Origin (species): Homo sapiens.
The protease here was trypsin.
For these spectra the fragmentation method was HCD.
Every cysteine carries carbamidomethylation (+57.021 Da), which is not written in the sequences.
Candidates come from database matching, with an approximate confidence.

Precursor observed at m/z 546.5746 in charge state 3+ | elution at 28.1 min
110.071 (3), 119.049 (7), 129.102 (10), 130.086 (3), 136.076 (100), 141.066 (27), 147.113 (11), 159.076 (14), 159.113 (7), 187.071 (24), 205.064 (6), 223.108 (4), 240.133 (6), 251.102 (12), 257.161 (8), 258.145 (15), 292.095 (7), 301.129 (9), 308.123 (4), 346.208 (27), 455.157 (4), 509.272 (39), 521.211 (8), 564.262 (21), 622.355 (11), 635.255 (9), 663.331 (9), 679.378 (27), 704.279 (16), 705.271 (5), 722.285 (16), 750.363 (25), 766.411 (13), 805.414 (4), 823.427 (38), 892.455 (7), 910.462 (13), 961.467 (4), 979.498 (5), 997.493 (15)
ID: ADYSGM(ox)SSGSGLYAQK
Estimated confidence: very high
Lower-ranked matches: none
Elemental formula: C68H104N18O27S
Error: -1.2 ppm
Source protein: Serpin B13 (SERPINB13, Q9UIV8)
Residues: 314-329
Stretches of unproven order: A1-D2, Y3-M6, A14-Q15
Annotation: 129.102 -> y(1)-H2O; 130.086 -> y(1)-NH3; 136.076 -> imm Y; 147.113 -> y(1); 159.076 -> a(2); 187.071 -> b(2); 205.064 -> GM(ox) internal; 223.108 -> YS-CO internal; 251.102 -> YS internal; 257.161 -> y(2)-H2O; 258.145 -> y(2)-NH3; 292.095 -> SGM(ox) internal; 308.123 -> YSG internal; 346.208 -> y(3); 455.157 -> YSGM(ox) internal; 509.272 -> y(4); 622.355 -> y(5); 679.378 -> y(6); 766.411 -> y(7); 805.414 -> y(8)-H2O; 823.427 -> y(8); 892.455 -> y(9)-H2O; 910.462 -> y(9); 997.493 -> y(10)